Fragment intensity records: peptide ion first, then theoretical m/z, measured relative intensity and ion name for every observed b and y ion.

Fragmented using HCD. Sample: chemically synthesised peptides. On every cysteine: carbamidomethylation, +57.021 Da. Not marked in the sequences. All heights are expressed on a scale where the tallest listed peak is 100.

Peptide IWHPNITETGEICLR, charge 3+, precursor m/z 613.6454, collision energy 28
175.119 12 y(1)
224.620 3 y(3) 2+
281.163 14 y(4) 2+
288.203 9 y(2)
300.171 7 b(2)
324.666 8 b(5) 2+
345.684 1 y(5) 2+
374.195 2 y(6) 2+
381.208 4 b(6) 2+
424.718 12 y(7) 2+
431.732 11 b(7) 2+
437.230 37 b(3)
448.234 59 y(3)
496.253 5 b(8) 2+
546.777 6 b(9) 2+
561.318 67 y(4)
639.809 1 b(11) 2+
648.325 15 b(5)
690.360 41 y(5)
701.853 1 y(12) 2+
747.382 100 y(6)
761.409 39 b(6)
770.383 1 y(13) 2+
848.429 60 y(7)
862.457 15 b(7)
977.472 28 y(8)
991.500 32 b(8)
1078.520 8 y(9)
1092.547 4 b(9)
1149.569 6 b(10)
1278.611 10 b(11)

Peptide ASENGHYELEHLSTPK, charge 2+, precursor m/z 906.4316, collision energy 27
147.113 11 y(1)
244.166 100 y(2)
345.213 31 y(3)
432.245 27 y(4)
596.242 50 b(6)
634.271 18 b(11) 2+
677.344 16 y(11) 2+
682.388 29 y(6)
690.813 23 b(12) 2+
705.854 15 y(12) 2+
759.306 22 b(7)
762.876 34 y(13) 2+
784.852 15 b(14) 2+
811.431 17 y(7)
827.397 31 y(14) 2+
870.913 13 y(15) 2+
1001.432 15 b(9)
1053.557 34 y(9)
1130.475 22 b(10)
1216.621 47 y(10)
1267.534 15 b(11)
1380.618 22 b(12)
1467.650 26 b(13)
1568.698 18 b(14)

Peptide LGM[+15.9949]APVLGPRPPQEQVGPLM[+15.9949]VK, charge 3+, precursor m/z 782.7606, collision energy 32
147.113 16 y(1)
171.113 17 b(2)
246.181 16 y(2)
318.148 94 b(3)
389.185 29 b(4)
393.217 18 y(3)
486.238 3 b(5)
585.307 10 b(6)
603.353 13 y(5)
660.375 29 y(6)
669.858 10 y(12) 2+
698.391 5 b(7)
755.412 5 b(8)
759.443 8 y(7)
796.435 19 y(14) 2+
824.946 64 y(15) 2+
881.488 42 y(16) 2+
931.022 15 y(17) 2+
979.548 100 y(18) 2+
1015.067 20 y(19) 2+
1016.544 5 y(9)
1117.095 4 y(21) 2+
1338.709 7 y(12)

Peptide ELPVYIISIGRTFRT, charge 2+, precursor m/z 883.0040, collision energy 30
120.066 2 y(1)
243.134 18 b(2)
276.167 4 y(2)
340.187 18 b(3)
423.235 6 y(3)
439.255 8 b(4)
469.264 3 y(8) 2+
524.283 9 y(4)
525.806 3 y(9) 2+
582.348 3 y(10) 2+
602.318 18 b(5)
663.880 8 y(11) 2+
715.403 17 b(6)
737.405 5 y(6)
761.941 100 y(13) 2+
818.483 47 y(14) 2+
823.475 36 b(14) 2+
828.487 3 b(7)
850.489 3 y(7)
937.521 8 y(8)
1050.605 8 y(9)
1163.690 7 y(10)
1241.725 4 b(11)
1326.753 4 y(11)

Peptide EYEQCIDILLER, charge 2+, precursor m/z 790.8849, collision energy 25
175.119 14 y(1)
293.113 22 b(2)
304.162 31 y(2)
417.246 49 y(3)
422.156 11 b(3)
516.281 5 y(8) 2+
530.330 64 y(4)
550.214 7 b(4)
580.311 18 y(9) 2+
643.414 25 y(5)
644.832 10 y(10) 2+
710.245 9 b(5)
726.364 6 y(11) 2+
758.441 100 y(6)
823.329 5 b(6)
871.525 58 y(7)
938.356 5 b(7)
1031.555 84 y(8)
1051.440 5 b(8)
1159.614 37 y(9)
1164.524 4 b(9)
1277.608 1 b(10)
1288.657 22 y(10)

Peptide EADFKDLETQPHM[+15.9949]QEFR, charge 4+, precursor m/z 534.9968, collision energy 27
175.119 3 y(1)
322.187 10 y(2)
363.666 1 y(5) 2+
432.195 13 y(6) 2+
480.721 100 y(7) 2+
544.751 2 y(8) 2+
558.935 16 y(13) 3+
579.289 2 y(4)
595.275 44 y(9) 2+
607.958 11 y(14) 3+
646.300 24 y(15) 3+
659.796 22 y(10) 2+
669.979 10 y(16) 3+
716.338 6 y(11) 2+
726.324 7 y(5)
773.851 11 y(12) 2+
863.383 2 y(6)
960.436 20 y(7)

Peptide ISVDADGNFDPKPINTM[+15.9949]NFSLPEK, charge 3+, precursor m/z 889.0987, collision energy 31
147.113 16 y(1)
187.108 13 y(3) 2+
201.123 52 b(2)
276.155 7 y(2)
373.208 100 y(3)
415.219 11 b(4)
486.292 11 y(4)
573.324 10 y(5)
601.283 5 b(6)
703.853 23 y(12) 2+
720.393 13 y(6)
767.900 7 y(13) 2+
816.427 75 y(14) 2+
834.436 5 y(7)
947.474 7 y(16) 2+
1004.496 5 y(17) 2+
1033.007 14 y(18) 2+
1082.519 12 y(9)
1090.502 12 b(20) 2+
1090.520 12 y(19) 2+
1126.039 12 y(20) 2+
1183.552 18 y(21) 2+
1196.562 17 y(10)
1233.086 9 y(22) 2+
1276.602 8 y(23) 2+
1406.698 31 y(12)
1631.846 19 y(14)

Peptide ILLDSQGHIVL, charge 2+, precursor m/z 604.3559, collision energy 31
132.102 5 y(1)
227.175 100 b(2)
231.170 10 y(2)
340.259 5 b(3)
432.732 10 b(8) 2+
455.286 4 b(4)
481.313 7 y(4)
489.274 4 b(9) 2+
491.272 2 y(9) 2+
538.335 10 y(5)
547.814 2 y(10) 2+
666.393 4 y(6)
670.377 1 b(6)
753.425 23 y(7)
864.457 24 b(8)
868.452 44 y(8)
977.541 8 b(9)
981.536 84 y(9)
1076.610 3 b(10)
1094.620 19 y(10)

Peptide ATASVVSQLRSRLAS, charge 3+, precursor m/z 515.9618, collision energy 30
106.050 4 y(1)
173.092 16 b(2)
177.087 1 y(2)
244.129 1 b(3)
290.171 1 y(3)
331.161 2 b(4)
430.230 1 b(5)
446.272 1 y(4)
465.778 1 y(8) 2+
509.294 11 y(9) 2+
533.304 1 y(5)
558.828 38 y(10) 2+
608.362 25 y(11) 2+
628.857 3 b(12) 2+
651.878 66 y(12) 2+
687.397 100 y(13) 2+
737.920 6 y(14) 2+

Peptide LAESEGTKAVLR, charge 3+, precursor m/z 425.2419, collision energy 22
175.119 1 y(1)
185.128 18 b(2)
288.203 1 y(2)
293.705 1 y(5) 2+
314.171 1 b(3)
372.740 3 y(7) 2+
401.203 1 b(4)
437.261 2 y(8) 2+
458.309 2 y(4)
480.777 14 y(9) 2+
545.299 100 y(10) 2+
580.817 93 y(11) 2+
586.404 1 y(5)
744.473 1 y(7)
873.515 1 y(8)
960.547 1 y(9)

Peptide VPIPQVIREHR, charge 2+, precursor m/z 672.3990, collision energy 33
175.119 100 y(1)
197.128 55 b(2)
310.213 11 b(3)
312.178 77 y(2)
441.220 6 y(3)
469.270 3 y(7) 2+
517.796 82 y(8) 2+
574.338 8 y(9) 2+
622.865 42 y(10) 2+
710.406 4 y(5)
903.577 4 b(8)
937.533 7 y(7)
1032.620 36 b(9)
1034.585 39 y(8)